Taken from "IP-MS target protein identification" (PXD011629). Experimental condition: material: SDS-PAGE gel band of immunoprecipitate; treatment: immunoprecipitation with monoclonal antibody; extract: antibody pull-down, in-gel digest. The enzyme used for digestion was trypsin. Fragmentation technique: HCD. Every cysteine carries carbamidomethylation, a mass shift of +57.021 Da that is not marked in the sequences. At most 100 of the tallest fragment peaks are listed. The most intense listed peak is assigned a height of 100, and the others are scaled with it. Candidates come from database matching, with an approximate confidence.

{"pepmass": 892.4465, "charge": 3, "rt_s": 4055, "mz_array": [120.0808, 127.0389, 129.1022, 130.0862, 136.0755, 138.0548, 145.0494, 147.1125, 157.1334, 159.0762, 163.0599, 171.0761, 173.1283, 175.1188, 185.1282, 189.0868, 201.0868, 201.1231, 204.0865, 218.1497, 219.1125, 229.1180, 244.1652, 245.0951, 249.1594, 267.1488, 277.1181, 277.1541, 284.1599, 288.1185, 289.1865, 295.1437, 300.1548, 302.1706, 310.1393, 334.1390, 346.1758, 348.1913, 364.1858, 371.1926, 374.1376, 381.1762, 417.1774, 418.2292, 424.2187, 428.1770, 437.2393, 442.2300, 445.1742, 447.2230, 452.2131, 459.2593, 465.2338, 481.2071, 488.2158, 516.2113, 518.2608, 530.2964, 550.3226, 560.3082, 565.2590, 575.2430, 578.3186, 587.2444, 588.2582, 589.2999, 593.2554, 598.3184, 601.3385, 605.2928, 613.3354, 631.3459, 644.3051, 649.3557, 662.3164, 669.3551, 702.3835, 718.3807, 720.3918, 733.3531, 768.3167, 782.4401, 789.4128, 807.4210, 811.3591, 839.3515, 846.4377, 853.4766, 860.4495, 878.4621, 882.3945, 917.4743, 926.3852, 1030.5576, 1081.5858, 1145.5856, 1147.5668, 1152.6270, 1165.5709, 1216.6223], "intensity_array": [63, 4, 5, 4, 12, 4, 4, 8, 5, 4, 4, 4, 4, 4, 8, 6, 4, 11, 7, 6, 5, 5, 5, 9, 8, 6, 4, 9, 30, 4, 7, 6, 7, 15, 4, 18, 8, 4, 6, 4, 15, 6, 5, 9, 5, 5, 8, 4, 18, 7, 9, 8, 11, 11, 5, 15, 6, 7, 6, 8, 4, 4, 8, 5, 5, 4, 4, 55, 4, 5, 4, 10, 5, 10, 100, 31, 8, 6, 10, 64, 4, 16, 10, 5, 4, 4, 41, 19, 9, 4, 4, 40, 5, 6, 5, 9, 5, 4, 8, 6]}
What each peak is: 147.1125 y1, 218.1497 y2, 289.1865 y3, 418.2292 y4, 565.2590 y5, 662.3164 y6, 733.3531 y7, 846.4377 y8, 917.4743 y9, 1030.5576 y10, 1145.5856 y11, 1216.6223 y12, 189.0868 b2, 302.1706 b3, 465.2338 b4, 578.3186 b5, 649.3557 b6, 720.3918 b7, 807.4210 b8, 878.4621 b9, 1165.5709 b12, 129.1022 y1-18, 130.0862 y1-17, 201.1231 y2-17, 598.3184 y6-64, 644.3051 y6-18, 669.3551 y7-64, 782.4401 y8-64, 853.4766 y9-64, 1081.5858 y11-64, 1152.6270 y12-64, 171.0761 b2-18, 284.1599 b3-18, 447.2230 b4-18, 560.3082 b5-18, 631.3459 b6-18, 702.3835 b7-18, 789.4128 b8-18, 860.4495 b9-18, 1147.5668 b12-18, 437.2393 a4, 550.3226 a5, 157.1334 internal-LA-28, 159.0762 internal-AS, 185.1282 internal-LA, 201.0868 internal-AE, 219.1125 internal-FA, 229.1180 internal-DI, 245.0951 internal-PM[+15.9949], 249.1594 internal-LY-28, 267.1488 internal-FF-28, 277.1181 internal-EF, 277.1541 internal-LY, 288.1185 internal-SAE, 295.1437 internal-FF, 300.1548 internal-ADI, 334.1390 internal-FAD, 346.1758 internal-SLY-18, 348.1913 internal-YLA, 364.1858 internal-SLY, 371.1926 internal-ADIA, 374.1376 internal-PM[+15.9949]E, 445.1742 internal-APM[+15.9949]E, 481.2071 internal-FFAD, 516.2113 internal-PM[+15.9949]EAA, 120.0808 F immonium, 136.0755 Y immonium
Top candidate: TSLYLAASASAEFFADIALAPM[+15.9949]EAAK, probability 99%
Mods: oxidation on M22
Formula: C121H187N27O39S
Precursor error: -0.9 ppm
Bonds covered: 21 of 25
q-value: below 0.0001
Measured neutral mass: 2674.318 Da